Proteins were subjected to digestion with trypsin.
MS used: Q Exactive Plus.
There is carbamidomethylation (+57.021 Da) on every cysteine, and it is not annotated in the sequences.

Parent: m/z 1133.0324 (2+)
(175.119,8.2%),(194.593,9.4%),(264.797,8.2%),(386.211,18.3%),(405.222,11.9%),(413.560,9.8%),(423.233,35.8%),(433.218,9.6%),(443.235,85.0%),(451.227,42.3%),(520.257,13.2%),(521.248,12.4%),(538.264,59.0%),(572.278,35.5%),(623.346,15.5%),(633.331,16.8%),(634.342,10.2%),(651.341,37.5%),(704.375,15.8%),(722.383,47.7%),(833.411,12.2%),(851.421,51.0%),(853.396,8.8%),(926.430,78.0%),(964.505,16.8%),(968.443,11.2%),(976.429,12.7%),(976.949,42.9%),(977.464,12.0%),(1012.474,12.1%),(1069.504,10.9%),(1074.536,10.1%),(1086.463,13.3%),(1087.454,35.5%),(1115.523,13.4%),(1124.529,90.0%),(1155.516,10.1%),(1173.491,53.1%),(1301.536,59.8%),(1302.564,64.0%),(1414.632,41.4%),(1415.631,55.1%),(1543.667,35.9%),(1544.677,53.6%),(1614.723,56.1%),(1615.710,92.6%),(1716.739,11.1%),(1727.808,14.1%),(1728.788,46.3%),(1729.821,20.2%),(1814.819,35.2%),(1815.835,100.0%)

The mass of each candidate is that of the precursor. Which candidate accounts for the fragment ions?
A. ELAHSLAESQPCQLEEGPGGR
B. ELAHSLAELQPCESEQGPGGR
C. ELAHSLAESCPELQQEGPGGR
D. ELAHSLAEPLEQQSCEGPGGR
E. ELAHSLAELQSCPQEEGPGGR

E, namely ELAHSLAELQSCPQEEGPGGR.

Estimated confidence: 0.99
Annotated peaks: y1 175.119, y4 386.211, y5 443.235, y6 572.278, y9 926.430, y10 1086.463, y11 1173.491, y12 1301.536, y13 1414.632, y14 1543.667, y15 1614.723, y16 1727.808, y17 1814.819, b4 451.227, b5 538.264, b6 651.341, b7 722.383, b8 851.421, b9 964.505, b4-H2O 433.218, b5-H2O 520.257, b6-H2O 633.331, b7-H2O 704.375, b8-H2O 833.411, a4 423.233, a6 623.346, parent-NH3^2 1124.529, y13+i 1415.631, y14+i 1544.677